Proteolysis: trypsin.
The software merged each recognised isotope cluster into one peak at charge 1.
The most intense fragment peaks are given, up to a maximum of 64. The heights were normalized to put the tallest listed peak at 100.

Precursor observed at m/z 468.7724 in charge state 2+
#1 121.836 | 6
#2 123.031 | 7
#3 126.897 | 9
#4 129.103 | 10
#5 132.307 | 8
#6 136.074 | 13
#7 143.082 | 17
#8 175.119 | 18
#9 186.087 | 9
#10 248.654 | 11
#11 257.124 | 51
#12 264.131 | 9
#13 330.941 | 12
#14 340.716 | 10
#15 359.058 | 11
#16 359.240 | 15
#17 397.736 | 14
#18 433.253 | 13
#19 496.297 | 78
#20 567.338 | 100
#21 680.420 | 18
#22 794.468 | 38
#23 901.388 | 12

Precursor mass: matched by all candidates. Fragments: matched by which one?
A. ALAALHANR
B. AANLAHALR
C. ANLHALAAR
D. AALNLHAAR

B, that is, AANLAHALR.

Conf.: secure
Fragment matches:
y5	567.338
y4	496.297
b3	257.124
y7	794.468
y6	680.420
y1	175.119
b2	143.082
y3	359.240
y7++	397.736
y8++	433.253
y4++	248.654
y6++	340.716
internal AN	186.087